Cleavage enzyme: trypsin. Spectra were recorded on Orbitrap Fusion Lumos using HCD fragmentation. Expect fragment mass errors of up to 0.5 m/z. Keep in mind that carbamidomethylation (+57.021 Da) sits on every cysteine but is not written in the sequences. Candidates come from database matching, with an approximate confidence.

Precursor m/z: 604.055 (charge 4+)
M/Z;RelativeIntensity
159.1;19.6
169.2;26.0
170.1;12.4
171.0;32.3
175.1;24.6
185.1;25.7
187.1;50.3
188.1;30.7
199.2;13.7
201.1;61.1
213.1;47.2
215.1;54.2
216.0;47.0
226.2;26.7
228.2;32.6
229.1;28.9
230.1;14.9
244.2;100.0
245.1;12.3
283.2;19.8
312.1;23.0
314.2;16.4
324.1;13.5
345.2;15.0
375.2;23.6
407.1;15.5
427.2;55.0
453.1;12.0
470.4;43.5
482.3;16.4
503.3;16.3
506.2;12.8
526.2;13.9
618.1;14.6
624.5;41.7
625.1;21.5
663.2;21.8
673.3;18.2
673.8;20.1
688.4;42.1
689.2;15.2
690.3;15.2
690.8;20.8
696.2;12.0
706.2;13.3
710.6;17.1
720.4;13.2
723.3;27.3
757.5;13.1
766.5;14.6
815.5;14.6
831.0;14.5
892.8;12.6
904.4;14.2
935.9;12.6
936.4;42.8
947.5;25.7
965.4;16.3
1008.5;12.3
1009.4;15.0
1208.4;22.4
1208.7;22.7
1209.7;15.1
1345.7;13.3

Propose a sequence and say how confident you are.
VDINTPDVDVHGPDWHLKMPK - 0.99

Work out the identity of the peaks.
159.1: Imm-W
187.1: a2
215.1: b2
226.2: y2-H2O
244.2: y2
375.2: y3
470.4: y7^2
482.3: y12^3
503.3: y4
624.5: y16^3
673.8: y11^2
696.2: y18^3
723.3: y12^2
831.0: b15^2
936.4: y16^2
1208.7: y10
1209.7: y10 13C
1345.7: y11